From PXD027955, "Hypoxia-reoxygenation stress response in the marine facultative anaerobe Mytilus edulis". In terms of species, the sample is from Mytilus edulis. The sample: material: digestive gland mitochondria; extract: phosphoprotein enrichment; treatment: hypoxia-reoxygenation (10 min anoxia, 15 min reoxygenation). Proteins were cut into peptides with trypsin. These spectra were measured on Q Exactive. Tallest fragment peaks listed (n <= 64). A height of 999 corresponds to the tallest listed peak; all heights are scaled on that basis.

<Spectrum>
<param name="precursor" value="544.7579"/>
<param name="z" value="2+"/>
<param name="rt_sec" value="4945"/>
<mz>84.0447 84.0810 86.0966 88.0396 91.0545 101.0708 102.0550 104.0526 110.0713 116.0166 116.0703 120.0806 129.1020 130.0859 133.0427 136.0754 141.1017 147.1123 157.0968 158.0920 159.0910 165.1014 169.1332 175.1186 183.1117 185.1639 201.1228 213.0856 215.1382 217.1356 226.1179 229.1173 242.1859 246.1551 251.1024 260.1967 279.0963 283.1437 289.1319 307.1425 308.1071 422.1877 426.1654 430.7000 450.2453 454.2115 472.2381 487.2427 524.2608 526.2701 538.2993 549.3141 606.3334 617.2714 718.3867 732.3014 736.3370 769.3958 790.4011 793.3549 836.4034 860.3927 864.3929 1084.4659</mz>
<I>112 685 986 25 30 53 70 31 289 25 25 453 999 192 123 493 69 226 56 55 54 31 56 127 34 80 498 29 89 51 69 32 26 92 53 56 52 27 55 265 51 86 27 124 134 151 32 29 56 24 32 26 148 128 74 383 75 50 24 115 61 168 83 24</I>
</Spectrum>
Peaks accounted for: 147.1123 [y1 +K] | 307.1425 [y2 +C(cam)] | 454.2115 [y3 +F] | 617.2714 [y4 +Y] | 732.3014 [y5 +D] | 860.3927 [y6 +K] | 430.7000 [y6²⁺] | 487.2427 [y7²⁺ +L] | 229.1173 [b2 +DL] | 472.2381 [b4 +KD] | 129.1020 [y1-H2O] | 130.0859 [y1-NH3] | 289.1319 [y2-H2O] | 422.1877 [y6-NH3²⁺] | 88.0396 [a1] | 201.1228 [a2] | 242.1859 [LK internal] | 251.1024 [DY-CO internal] | 279.0963 [DY internal] | 308.1071 [FC(cam) internal] | 426.1654 [DYF internal] | 84.0810 [Imm-K-NH3] | 86.0966 [Imm-L/I] | 120.0806 [Imm-F] | 133.0427 [Imm-C(cam)] | 136.0754 [Imm-Y]
Best candidate: DLKDYFC(cam)K, firm, 99%
Molecular formula: C49H73N11O15S; Mass error: +0.4 ppm; Explained intensity: 71%; Observed mass: 1087.501 Da; Residues the ladder does not order: none